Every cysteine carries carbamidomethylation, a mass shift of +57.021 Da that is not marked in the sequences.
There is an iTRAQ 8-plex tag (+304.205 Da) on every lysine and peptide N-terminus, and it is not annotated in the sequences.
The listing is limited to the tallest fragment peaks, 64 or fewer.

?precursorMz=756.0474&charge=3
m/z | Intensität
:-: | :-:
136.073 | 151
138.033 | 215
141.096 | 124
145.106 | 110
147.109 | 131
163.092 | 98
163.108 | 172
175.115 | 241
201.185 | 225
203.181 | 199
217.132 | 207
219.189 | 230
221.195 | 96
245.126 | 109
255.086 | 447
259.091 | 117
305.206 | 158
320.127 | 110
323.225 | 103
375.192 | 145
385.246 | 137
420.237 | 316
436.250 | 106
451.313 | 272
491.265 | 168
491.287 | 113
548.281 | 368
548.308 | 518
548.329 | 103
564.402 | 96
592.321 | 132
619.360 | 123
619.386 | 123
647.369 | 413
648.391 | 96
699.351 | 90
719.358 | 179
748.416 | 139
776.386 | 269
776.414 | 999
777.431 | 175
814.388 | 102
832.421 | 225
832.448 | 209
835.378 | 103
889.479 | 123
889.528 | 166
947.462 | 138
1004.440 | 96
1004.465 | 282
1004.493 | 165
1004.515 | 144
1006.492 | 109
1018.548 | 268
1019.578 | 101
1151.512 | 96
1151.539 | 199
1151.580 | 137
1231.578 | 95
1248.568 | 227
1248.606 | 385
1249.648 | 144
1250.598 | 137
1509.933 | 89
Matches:
- DAGVEIEPFGDLNTEAER - 99%
Chemical formula: C90[13C]7H152N25[15N]O36; Explained intensity: 34%; Bonds covered: 10 of 17
Peak labels: 375.192 = y3 +AER; 832.421 = y7; 1004.465 = y9 +GD; 1151.539 = y10 +F; 1248.568 = y11 +P; 420.237 = b1 +D; 548.308 = b3 +AG; 647.369 = b4 +V; 776.414 = b5 +E; 889.479 = b6 +I; 1018.548 = b7 +E; 1231.578 = y11-NH3; 748.416 = a5; 320.127 = int. FGD

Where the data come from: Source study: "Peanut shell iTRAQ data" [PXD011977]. The sample comes from Arachis hypogaea. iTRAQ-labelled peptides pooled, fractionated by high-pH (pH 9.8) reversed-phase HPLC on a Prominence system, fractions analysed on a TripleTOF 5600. Sample details: run type: fraction series; material: shell; extract: high-pH reversed-phase peptide fraction; itraq channels: mixed treatment conditions. Enzyme used for proteolysis: trypsin. The spectra were recorded on TripleTOF 5600.